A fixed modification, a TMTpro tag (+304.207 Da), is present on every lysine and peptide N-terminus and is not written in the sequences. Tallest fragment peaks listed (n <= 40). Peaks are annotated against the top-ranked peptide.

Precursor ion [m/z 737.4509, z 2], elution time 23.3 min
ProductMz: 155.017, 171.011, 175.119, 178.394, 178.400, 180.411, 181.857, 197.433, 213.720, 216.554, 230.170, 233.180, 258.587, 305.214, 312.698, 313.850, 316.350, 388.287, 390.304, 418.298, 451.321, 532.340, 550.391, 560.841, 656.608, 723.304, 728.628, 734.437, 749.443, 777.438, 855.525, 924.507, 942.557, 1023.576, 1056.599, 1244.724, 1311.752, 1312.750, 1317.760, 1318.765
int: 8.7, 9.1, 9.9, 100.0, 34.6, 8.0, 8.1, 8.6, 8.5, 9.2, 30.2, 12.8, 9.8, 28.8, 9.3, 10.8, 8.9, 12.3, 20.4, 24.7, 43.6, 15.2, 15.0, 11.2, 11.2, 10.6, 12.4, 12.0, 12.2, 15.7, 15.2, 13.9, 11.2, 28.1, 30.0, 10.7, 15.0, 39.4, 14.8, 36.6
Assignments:
  451.321 y1
  1056.599 y7
  305.214 intact tag
  1023.576 b7
  418.298 b1
  390.304 a1
  777.438 b5
  532.340 b2
  855.525 y5
  550.391 y2
  924.507 b6
  749.443 a5
  942.557 y6
Candidate: INSGTFVK
Chance of being right: 99%
Modified residues: only the fixed ones
Chemical formula: C55[13C]14H114N12[15N]4O18
Monoisotopic mass: 1472.8848 Da
Precursor neutral mass: 1472.887 Da
Order not fixed by the main ion series: G4-T5

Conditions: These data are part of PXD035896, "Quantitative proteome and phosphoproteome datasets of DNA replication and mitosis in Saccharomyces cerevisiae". Species: Saccharomyces cerevisiae. The sample: strain: W303; material: cells; genotype: wild type; medium: YEPD (yeast extract, peptone, glucose); method: TMT isobaric labelling. Proteins were cut into peptides with trypsin. Frag. method: HCD.